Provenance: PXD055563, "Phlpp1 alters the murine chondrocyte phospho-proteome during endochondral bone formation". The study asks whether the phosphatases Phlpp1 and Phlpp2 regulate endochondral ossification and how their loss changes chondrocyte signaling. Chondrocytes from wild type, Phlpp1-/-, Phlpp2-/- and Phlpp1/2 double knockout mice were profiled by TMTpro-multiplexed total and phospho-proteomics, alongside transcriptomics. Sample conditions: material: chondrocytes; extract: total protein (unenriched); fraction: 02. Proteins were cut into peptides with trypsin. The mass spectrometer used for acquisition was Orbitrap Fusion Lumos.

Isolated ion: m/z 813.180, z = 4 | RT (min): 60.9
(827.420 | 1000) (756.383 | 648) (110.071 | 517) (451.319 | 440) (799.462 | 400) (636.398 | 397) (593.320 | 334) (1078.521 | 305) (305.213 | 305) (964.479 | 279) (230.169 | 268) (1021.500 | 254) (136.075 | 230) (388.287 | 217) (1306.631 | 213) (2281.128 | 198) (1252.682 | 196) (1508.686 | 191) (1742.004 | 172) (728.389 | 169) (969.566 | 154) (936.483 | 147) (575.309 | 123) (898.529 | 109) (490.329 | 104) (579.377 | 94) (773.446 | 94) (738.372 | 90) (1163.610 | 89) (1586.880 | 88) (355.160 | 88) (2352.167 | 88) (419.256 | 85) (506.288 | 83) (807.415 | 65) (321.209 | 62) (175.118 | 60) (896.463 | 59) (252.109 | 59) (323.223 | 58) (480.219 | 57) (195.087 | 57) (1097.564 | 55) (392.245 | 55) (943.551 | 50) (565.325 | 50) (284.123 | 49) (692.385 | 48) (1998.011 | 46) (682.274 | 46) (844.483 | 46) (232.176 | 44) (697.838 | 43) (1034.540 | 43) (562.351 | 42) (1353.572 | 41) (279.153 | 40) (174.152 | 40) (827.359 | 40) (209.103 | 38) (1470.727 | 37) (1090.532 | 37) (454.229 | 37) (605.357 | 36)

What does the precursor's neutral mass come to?
From (m/z − 1.00728) × 4 we get 3248.691 Da.

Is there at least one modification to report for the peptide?
Yes. Modification entry: a TMTpro tag on the N-terminus, deamidation on N12, a TMTpro tag on K14 and a TMTpro tag on K23.

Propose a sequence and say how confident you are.
- [TMTpro]-NSSYAHGGLDSN[Deamidated]GK[TMTpro]PADAVYGQK[TMTpro] (prob. 98%)

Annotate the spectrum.
immonium H	110.071
immonium Y	136.075
internal-HG	195.087
internal-AH	209.103
internal-HGG	252.109
internal-PAD	284.123
whole tag	305.213
internal-PADA	355.160
b1	419.256
y1	451.319
internal-PADAV	454.229
internal-GK[TMTpro]	490.329
b2	506.288
y2-NH3	562.351
a3	565.325
b3-H2O	575.309
y2	579.377
b3	593.320
internal-N[Deamidated]GK[TMTpro]	605.357
y3	636.398
internal-SN[Deamidated]GK[TMTpro]	692.385
a4	728.389
b4-H2O	738.372
b4	756.383
y4	799.462
b5	827.420
y5	898.529
a6	936.483
b6	964.479
y6	969.566
b7	1021.500
b8	1078.521
y9	1252.682
b10	1306.631
b12	1508.686
y11	1742.004
b14	1998.011
b17	2281.128
b18	2352.167

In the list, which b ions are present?
b1, b2, b3, b4, b5, b6, b7, b8, b10, b12, b14, b17 and b18.